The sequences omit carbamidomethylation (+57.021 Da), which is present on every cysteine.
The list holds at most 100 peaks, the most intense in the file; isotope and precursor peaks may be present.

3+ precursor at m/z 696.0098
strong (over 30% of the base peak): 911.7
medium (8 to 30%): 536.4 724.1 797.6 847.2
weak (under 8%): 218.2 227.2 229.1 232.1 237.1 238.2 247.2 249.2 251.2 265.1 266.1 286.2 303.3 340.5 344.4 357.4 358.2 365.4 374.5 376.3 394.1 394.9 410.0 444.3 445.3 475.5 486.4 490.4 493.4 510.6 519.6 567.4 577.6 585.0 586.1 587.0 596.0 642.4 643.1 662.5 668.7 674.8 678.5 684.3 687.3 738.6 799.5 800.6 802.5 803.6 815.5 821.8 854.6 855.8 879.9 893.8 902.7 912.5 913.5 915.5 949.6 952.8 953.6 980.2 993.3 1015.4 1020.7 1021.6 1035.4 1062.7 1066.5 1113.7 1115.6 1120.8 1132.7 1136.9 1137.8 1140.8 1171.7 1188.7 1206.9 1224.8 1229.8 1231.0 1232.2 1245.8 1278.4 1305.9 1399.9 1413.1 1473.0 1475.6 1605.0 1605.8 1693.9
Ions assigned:
911.7 → y15++
847.2 → y14++
797.6 → y13++
536.4 → y9++
724.1 → y12++
237.1 → a2+
642.4 → y11++
687.3 → y6-NH3+
915.5 → y8+
662.5 → y16+++
265.1 → b2+
444.3 → y4-H2O+
993.3 → y16++
394.1 → b3+
1015.4 → b8+
445.3 → y4-H2O+ M+1
First choice: TYEVM[+15.9949]YIVRPNIEEDAK
P(correct): 0.99
Formula: C92H144N22O31S
Matched intensity: 62%
Bond coverage: 8 of 16
Protein: Small ribosomal subunit protein bS6 (rpsF, A6QE47)
Residues: 3-19
Species: Staphylococcus aureus

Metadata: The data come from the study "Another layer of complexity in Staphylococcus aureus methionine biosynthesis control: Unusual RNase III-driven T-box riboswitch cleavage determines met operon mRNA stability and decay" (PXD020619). Derived from Staphylococcus aureus subsp. aureus str. Newman. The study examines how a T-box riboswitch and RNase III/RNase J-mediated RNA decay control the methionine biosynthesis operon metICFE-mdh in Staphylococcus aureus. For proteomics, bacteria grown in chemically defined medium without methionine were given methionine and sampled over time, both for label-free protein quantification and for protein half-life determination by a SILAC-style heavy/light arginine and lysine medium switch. Conditions of this sample: strain: Newman; material: cells; medium: chemically defined medium without methionine; treatment: methionine addition after methionine deprivation; dose: 10 mM methionine. Proteins were proteolysed with trypsin. MS2 resolution: low (0.5 m/z tolerance).